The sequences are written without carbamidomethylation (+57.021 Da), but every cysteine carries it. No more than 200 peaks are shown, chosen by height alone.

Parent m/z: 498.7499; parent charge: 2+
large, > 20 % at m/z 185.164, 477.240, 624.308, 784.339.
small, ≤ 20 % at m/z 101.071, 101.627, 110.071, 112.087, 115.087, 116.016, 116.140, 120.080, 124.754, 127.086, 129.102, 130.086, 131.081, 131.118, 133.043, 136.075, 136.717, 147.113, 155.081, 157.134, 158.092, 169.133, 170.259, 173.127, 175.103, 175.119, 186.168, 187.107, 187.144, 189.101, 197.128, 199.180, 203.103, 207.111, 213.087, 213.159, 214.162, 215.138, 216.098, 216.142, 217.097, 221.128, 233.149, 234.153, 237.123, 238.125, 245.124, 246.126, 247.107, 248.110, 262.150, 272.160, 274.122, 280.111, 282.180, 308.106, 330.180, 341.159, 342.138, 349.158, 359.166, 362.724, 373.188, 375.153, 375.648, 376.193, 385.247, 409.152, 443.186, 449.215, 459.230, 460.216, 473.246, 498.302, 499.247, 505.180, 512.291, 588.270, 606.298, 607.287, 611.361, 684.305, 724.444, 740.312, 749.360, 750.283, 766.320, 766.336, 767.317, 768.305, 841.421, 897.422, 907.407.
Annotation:
imm R-NH3 112.087
imm F 120.080
imm C(cam) 133.043
y1-NH3+ 158.092
y1+ 175.119
a2+ 185.164
a2+ isotope 186.168
b2+ 213.159
b2+ isotope 214.162
internal-TN 216.098
y2-NH3+ 245.124
internal-LC-CO 246.126
y2+ 262.150
internal-LC 274.122
internal-CF-CO 280.111
internal-CF 308.106
y3-NH3+ 359.166
b3+ 373.188
y3+ 376.193
internal-CFT 409.152
y7++ 449.215
y4-H2O+ 459.230
y4-NH3+ 460.216
y4+ 477.240
y5-H2O+ 606.298
y5-NH3+ 607.287
y5+ 624.308
y6+ 784.339
y7+ 897.422
Likeliest peptide: VLCFTNSR
How sure: 99%
Modified residues: only the fixed ones
Mass error: -0.6 ppm
Matched intensity: 76%
Bonds covered: 7 of 7
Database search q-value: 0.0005

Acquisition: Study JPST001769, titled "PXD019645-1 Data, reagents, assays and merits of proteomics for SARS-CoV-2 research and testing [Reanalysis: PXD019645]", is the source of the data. The protease here was trypsin. Mass spectrometer used: Orbitrap Fusion Lumos.